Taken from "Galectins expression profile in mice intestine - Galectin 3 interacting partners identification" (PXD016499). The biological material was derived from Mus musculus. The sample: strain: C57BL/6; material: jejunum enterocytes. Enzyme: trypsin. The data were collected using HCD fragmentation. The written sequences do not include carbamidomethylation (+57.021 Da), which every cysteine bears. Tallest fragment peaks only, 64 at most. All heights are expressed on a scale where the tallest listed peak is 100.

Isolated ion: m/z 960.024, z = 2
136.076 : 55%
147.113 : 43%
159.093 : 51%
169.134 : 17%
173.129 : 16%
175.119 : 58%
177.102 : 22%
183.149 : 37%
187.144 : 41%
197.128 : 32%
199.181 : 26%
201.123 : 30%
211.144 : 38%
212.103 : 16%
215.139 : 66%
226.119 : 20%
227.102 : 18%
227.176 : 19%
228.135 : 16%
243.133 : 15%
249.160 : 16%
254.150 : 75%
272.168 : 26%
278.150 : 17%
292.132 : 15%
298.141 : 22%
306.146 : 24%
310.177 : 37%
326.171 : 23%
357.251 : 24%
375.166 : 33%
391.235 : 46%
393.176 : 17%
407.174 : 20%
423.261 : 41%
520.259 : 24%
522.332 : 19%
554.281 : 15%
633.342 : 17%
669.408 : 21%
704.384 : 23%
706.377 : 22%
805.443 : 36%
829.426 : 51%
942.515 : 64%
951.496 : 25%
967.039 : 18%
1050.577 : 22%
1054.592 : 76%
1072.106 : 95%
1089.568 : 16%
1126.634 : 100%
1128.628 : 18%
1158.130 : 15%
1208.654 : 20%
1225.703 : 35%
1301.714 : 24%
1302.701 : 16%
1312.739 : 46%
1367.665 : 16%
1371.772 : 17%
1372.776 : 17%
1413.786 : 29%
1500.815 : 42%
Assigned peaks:
147.11  y1 +K
310.18  y2 +Y
423.26  y3 +L
522.33  y4 +V
829.43  y6 +CF
942.52  y7 +L
1126.63  y9 +AL
1225.70  y10 +V
1312.74  y11 +S
1413.79  y12 +T
1500.82  y13 +S
215.14  b2 +IT
197.13  b2-H2O
254.15  b3-H2O
187.14  a2
199.18  internal LL-CO
227.18  internal LL
292.13  internal GFS
306.15  internal TGF
393.18  internal TGFS
407.17  internal CFV
520.26  internal LCFV
136.08  Imm-Y
ID: ITGFSTSVALLCFVLYK (high, 99%)
PTMs: only the fixed ones | Theoretical neutral mass: 1918.0274 Da | Share of listed intensity explained: 46% | Cleavages seen: 12 of 16 | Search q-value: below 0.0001 | Protein: Amine oxidase [flavin-containing] A (Maoa, Q64133) | Protein positions: 504-520 | Observed mass: 1918.033 Da | Residues the ladder does not order: I1-T2, G3-F4, A9-L10, C12-F13